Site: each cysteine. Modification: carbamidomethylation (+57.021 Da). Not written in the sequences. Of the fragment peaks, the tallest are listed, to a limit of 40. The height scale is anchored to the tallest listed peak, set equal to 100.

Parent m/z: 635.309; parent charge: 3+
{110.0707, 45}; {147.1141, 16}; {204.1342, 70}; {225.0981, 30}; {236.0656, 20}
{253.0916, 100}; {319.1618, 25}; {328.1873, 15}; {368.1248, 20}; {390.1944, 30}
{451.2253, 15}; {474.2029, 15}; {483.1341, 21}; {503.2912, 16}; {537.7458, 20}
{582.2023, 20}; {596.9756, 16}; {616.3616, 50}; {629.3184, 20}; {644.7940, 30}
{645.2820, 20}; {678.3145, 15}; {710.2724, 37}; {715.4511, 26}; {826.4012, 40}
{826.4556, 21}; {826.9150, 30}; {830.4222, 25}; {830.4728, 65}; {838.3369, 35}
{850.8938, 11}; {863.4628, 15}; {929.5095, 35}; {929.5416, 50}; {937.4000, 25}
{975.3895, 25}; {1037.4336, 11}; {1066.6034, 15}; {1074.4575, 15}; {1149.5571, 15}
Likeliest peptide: DHDDVQQHVDVLLADGK - 99%
Modifications: none
Formula: C80H126N24O30
Intensity explained: 64%
Backbone bonds with an ion: 12 of 16
Protein's organism: Escherichia coli
Observed mass: 1902.905 Da
Assignments: immonium H at 110.0707 | y1 at 147.1141 | y2 at 204.1342 | a2 at 225.0981 | b2 at 253.0916 | y3 at 319.1618 | internal DVL at 328.1873 | b3 at 368.1248 | y4 at 390.1944 | y5 at 503.2912 | y6 at 616.3616 | precursor-H2O^3+ at 629.3184 | b11^2+ at 644.7940 | b6 at 710.2724 | y8 at 830.4728 | b7 at 838.3369 | b15^2+ at 850.8938 | y9 at 929.5416 | b8 at 975.3895 | y10 at 1066.6034 | b9 at 1074.4575

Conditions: Sample: Escherichia coli. Experimental condition: extract: phosphopeptide enrichment. The protein sample was treated with trypsin for digestion. MS used: TripleTOF 5600.